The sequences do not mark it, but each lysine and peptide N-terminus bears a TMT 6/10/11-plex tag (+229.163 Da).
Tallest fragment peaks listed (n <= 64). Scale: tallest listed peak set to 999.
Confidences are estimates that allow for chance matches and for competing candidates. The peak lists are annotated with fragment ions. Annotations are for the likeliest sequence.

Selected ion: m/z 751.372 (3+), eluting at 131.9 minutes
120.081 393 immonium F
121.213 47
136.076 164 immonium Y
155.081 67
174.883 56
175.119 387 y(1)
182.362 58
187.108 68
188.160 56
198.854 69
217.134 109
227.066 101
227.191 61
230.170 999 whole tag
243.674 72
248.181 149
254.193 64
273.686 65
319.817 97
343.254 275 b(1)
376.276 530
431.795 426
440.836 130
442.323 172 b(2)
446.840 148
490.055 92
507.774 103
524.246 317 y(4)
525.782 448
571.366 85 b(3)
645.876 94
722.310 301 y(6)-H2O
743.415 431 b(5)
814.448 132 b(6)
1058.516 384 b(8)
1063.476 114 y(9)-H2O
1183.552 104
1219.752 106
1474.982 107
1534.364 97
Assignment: IVEGDAEDLPFPTDYADR - 90%
PTMs: only the fixed ones
Molecular formula: C97[13C]4H151N22[15N]O35
Calculated mass: 2251.0847 Da
Intensity explained: 54%
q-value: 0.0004
Observed mass: 2251.094 Da
Residues whose order the peaks leave open: G4-D5, E7-D8, L9-D14, Y15-D17

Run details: Organism: Arabidopsis thaliana. The study asks how the thylakoid kinase STN7 affects leaf senescence in Arabidopsis. Thylakoid membrane proteomes and phosphoproteomes from wild type and stn7 mutant leaves across senescence were compared using 6-plex TMT labelling, with all conditions mixed in each run. Conditions of this sample: material: leaf thylakoid membrane; extract: phosphopeptides (Fe3+-NTA IMAC enrichment); fraction: 03. The protease used was trypsin. Source instrument: Q Exactive.